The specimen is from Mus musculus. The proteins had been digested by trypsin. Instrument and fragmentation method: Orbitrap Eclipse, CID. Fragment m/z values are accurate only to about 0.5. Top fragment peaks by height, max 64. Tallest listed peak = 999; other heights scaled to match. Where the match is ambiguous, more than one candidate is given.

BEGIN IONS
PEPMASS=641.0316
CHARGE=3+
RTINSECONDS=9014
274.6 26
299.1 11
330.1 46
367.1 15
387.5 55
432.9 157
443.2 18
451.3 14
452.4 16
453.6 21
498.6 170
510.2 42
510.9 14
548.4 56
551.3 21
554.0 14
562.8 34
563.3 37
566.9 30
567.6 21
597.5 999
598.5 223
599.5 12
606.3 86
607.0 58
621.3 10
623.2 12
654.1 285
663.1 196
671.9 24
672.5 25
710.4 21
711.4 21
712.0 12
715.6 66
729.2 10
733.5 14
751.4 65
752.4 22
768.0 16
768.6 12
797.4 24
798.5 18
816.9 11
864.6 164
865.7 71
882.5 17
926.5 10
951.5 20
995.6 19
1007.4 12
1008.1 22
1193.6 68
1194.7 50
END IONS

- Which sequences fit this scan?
  [+304.2071]-FVSILMESIPLPDR [99%]

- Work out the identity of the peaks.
  597.5 y5
654.1 b9-H2O^2
598.5 y5 isotope
663.1 b9^2
498.6 b6^2
864.6 b5
432.9 b5^2
606.3 b8^2
865.7 b5 isotope
751.4 b4
562.8 b7^2
797.4 y7
752.4 b4 isotope
711.4 b10^2
551.3 b2
710.4 y6
926.5 y8

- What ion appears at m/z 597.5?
  m/z 597.5 represents y5, namely the last 5 residues (PLPDR), charge 1+.

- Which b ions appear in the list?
  b2, b4, b5, b6, b7, b8, b9 and b10.

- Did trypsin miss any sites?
  None.

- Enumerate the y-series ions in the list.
  y5, y6, y7 and y8.